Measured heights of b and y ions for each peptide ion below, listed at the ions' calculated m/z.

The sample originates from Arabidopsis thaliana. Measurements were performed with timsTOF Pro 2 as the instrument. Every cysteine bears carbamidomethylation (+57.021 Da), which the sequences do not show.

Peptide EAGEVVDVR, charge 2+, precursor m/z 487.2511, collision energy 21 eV
    258.108 314 [b3]
    274.187 234 [y2]
    387.151 260 [b4]
    389.214 588 [y3]
    486.219 397 [b5]
    488.283 999 [y4]
    585.288 158 [b6]
    587.351 845 [y5]
    700.315 194 [b7]
    716.394 257 [y6]
    773.415 945 [y7]
    799.383 250 [b8]
    844.452 90 [y8]

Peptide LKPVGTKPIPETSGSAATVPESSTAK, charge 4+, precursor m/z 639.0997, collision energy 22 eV
    360.182 679 [y7 2+]
    622.304 603 [y6]
    703.406 855 [b14 2+]
    719.357 993 [y7]
    746.922 842 [b15 2+]
    782.441 999 [b16 2+]
    817.959 609 [b17 2+]
    818.425 679 [y8]
    868.483 691 [b18 2+]
    918.017 886 [b19 2+]
    919.473 75 [y9]
    990.510 75 [y10]
    1393.681 434 [y15]

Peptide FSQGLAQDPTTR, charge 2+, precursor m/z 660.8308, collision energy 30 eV
    363.166 714 [b3]
    377.214 305 [y3]
    420.188 445 [b4]
    474.267 611 [y4]
    533.272 383 [b5]
    589.294 714 [y5]
    604.309 269 [b6]
    717.353 507 [y6]
    732.367 549 [b7]
    788.390 999 [y7]
    901.474 47 [y8]
    958.495 217 [y9]
    1086.554 160 [y10]
    1173.586 777 [y11]

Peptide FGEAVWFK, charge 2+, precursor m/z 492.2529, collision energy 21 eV
    294.181 578 [y2]
    334.140 756 [b3]
    405.177 565 [b4]
    480.261 374 [y3]
    579.329 426 [y4]
    650.366 504 [y5]
    690.325 652 [b6]
    779.409 391 [y6]
    836.430 999 [y7]